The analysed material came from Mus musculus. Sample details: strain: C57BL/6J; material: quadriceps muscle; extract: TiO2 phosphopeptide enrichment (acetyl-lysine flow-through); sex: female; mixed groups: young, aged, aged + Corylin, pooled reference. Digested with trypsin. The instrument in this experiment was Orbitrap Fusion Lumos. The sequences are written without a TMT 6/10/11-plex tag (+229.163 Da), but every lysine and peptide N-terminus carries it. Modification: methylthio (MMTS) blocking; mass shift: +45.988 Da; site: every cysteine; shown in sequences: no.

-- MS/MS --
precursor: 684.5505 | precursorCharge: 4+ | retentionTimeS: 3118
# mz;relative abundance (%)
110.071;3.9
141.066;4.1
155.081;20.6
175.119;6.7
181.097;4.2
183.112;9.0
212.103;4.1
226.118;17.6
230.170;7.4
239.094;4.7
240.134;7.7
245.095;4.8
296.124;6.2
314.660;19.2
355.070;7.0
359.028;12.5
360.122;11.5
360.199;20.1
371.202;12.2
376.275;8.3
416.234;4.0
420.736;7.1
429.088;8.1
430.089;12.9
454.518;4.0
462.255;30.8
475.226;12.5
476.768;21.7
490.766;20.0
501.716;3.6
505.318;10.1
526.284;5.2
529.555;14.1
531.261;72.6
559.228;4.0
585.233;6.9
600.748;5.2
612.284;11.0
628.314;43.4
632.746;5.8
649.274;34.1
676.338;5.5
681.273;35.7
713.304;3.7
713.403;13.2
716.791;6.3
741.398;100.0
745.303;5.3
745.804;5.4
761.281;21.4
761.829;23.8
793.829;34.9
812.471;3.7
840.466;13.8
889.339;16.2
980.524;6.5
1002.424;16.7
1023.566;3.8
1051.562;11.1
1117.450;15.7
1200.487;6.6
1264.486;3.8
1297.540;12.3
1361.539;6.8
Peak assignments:
175.119	y1
360.199	y3
475.226	y4
612.284	y5
761.281	y6
889.339	y7
1002.424	y8
501.716	y8^2
1117.450	y9
559.228	y9^2
1264.486	y10
632.746	y10^2
1361.539	y11
681.273	y11^2
454.518	y11^3
716.791	y12^2
745.303	y13^2
793.829	y14^2
529.555	y14^3
416.234	b2
531.261	b3
628.314	b4
741.398	b5
840.466	b6
1200.487	y10-64
600.748	y10-64^2
1297.540	y11-64
649.274	y11-64^2
713.304	y13-64^2
761.829	y14-64^2
980.524	b8-98
1051.562	b9-98
713.403	a5
812.471	a6
155.081	PG internal
226.118	GAP internal
245.095	PM(ox) internal
360.122	PM(ox)D internal
585.233	PGAPM(ox)D internal
110.071	immonium H
230.170	intact tag
745.804	y13^2 13C
Plausible peptides: {"DADPLVT(ph)GAPGAPM(ox)DLQCHDANR": "99%"}
PTMs: phosphorylation on T7 and oxidation on M14
Mass error: -0.9 ppm
Explained intensity: 75%
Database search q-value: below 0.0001
Protein match: Myomesin 2 (Myom2, Q14BI5)
Position in protein: 374-396
Neutral mass: 2734.173 Da
Order taken from the database: D1-A2, T7-A9, A21-N22